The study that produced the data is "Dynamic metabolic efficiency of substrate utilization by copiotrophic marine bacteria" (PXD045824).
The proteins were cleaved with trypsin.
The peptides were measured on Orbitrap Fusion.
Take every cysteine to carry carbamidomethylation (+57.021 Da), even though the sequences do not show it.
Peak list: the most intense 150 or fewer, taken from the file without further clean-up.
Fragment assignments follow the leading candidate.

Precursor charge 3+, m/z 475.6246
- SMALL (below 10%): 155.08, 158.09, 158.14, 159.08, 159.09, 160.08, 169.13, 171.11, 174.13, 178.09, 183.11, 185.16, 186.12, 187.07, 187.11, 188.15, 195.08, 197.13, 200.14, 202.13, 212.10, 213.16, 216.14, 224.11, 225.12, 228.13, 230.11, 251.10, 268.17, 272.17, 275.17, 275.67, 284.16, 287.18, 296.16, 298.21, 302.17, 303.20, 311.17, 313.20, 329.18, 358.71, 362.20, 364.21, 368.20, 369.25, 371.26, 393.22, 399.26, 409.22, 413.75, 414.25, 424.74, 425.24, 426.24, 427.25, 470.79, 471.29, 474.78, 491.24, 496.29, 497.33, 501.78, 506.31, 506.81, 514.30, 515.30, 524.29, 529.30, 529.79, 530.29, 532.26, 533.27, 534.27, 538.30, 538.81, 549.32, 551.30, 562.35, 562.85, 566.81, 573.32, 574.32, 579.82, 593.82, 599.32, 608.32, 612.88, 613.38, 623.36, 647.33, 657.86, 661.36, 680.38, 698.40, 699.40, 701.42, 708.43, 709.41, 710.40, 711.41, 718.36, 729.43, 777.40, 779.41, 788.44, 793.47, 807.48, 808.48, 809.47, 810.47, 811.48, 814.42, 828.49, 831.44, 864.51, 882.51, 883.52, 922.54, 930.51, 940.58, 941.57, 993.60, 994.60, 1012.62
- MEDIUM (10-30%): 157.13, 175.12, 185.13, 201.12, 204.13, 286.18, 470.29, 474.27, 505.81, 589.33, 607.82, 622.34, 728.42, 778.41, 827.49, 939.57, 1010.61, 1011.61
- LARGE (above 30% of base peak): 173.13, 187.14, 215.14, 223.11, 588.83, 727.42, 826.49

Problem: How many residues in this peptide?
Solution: Its length is 14 residues.

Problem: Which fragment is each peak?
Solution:
y2+ +GK 204.13
y3+ +V 303.20
y5+ +PN 514.30
y7+ +GR 727.42
y7++ 364.21
y8+ +V 826.49
y8++ 413.75
y9+ +I 939.57
y9++ 470.29
y10+ +A 1010.61
y10++ 505.81
y11++ +L 562.35
y12++ +T 612.88
b2+ +SL 201.12
b3+ +T 302.17
y2-H2O+ 186.12
y2-NH3+ 187.11
y3-NH3+ 286.18
y7-NH3+ 710.40
y8-NH3+ 809.47
y9-NH3+ 922.54
b2-H2O+ 183.11
b3-H2O+ 284.16
a2+ 173.13
LA-CO internal 157.13
LA internal 185.13
IV-CO internal 185.16
LT-CO internal 187.14
LT-H2O internal 197.13
PN internal 212.10
IV internal 213.16
LT internal 215.14
LAI internal 298.21
PNV internal 311.17
VGR internal 313.20
LA-CO internal 13C 158.14
a2+ 13C 174.13
LT-CO internal 13C 188.15
b2+ 13C 202.13
LT internal 13C 216.14
y3-NH3+ 13C 287.18
y8++ 13C 414.25
y9++ 13C 470.79
y9++ 13C2 471.29
y10++ 13C 506.31
y10++ 13C2 506.81
y5+ 13C 515.30
y11++ 13C 562.85
y12++ 13C 613.38
y7+ 13C 728.42
y7+ 13C2 729.43
y8-NH3+ 13C 810.47
y8+ 13C 827.49
y8+ 13C2 828.49
y9+ 13C 940.58
y9+ 13C2 941.57
y10+ 13C 1011.61
y10+ 13C2 1012.62

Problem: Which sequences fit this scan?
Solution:
1. SLTLAIVGRPNVGK [confident, 99%]